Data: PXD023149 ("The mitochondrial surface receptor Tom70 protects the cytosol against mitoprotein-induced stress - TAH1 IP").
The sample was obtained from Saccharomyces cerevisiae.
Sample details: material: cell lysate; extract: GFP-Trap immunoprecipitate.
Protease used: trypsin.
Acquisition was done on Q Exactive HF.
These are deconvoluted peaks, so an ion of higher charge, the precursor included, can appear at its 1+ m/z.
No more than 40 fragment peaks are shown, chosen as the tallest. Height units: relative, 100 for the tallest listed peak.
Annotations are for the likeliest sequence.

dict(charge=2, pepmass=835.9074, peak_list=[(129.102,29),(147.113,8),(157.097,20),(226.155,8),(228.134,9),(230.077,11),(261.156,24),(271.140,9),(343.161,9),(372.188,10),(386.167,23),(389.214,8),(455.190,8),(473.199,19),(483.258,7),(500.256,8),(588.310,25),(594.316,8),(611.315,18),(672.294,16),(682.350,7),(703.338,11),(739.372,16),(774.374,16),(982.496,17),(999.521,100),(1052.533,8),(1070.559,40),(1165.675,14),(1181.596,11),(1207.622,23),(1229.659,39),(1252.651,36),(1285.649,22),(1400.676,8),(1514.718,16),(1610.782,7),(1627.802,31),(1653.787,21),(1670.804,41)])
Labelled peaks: a1 129.102, y1 147.113, b1 157.097, int(PK) 226.155, int(ND) 230.077, y2 261.156, b2 271.140, y3-NH3 372.188, b3 386.167, y3 389.214, b4-H2O 455.190, b4 473.199, int(PKADA) 483.258, y5 588.310, int(PKADAQ) 611.315, b6 672.294, y6 703.338, y7 774.374, y9-NH3 982.496, y9 999.521, y10 1070.559, y11-NH3 1181.596, y12 1285.649, y13 1400.676, y14 1514.718, precursor 1670.804
Candidate: (+43.01)-LNDSQAPKADAQQNK (probable, 90%)
Modified residues: carbamylation on the N-terminus
Theoretical neutral mass: 1669.8020 Da
Intensity explained: 69%
Cleavages seen: 12 of 14
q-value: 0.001
Precursor neutral mass: 1669.800 Da
Residues the ladder does not order: P7-K8, A11-Q12